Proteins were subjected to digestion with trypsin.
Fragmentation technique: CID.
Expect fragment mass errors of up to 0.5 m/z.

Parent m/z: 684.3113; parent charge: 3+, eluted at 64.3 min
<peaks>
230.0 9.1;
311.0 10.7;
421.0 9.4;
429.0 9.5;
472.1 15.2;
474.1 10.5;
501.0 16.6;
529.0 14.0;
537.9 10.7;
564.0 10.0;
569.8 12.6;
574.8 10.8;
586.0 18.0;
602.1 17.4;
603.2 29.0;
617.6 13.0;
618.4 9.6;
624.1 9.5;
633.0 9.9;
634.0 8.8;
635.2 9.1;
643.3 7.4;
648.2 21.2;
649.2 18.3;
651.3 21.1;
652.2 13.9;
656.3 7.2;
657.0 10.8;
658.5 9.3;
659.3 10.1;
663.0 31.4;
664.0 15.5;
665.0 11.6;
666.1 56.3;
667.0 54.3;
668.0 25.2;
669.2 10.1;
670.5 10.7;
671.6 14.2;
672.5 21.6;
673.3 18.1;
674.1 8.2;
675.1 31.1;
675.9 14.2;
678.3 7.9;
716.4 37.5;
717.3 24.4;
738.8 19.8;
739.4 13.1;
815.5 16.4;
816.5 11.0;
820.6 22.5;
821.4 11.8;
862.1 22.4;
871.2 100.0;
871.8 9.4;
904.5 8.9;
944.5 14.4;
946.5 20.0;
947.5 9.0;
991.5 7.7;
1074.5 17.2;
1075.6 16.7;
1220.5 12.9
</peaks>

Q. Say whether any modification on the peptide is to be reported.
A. Yes. To report: oxidation on M2.

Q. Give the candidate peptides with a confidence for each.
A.
1) YM[Oxidation]TYLESFGPEEHYLR (99%)

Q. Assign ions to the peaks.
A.
mz,ion
311.0,b2
501.0,y8^2+
603.2,b10^2+
678.3,prec-H2O^3+
738.8,y12^2+
820.6,y13^2+
871.2,y14^2+
904.5,b7
944.5,y15^2+

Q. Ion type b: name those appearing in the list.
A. b2, b7 and b10.

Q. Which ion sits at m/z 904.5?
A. Peak m/z 904.5 -> b7: the first 7 residues (YMTYLES), charge 1+.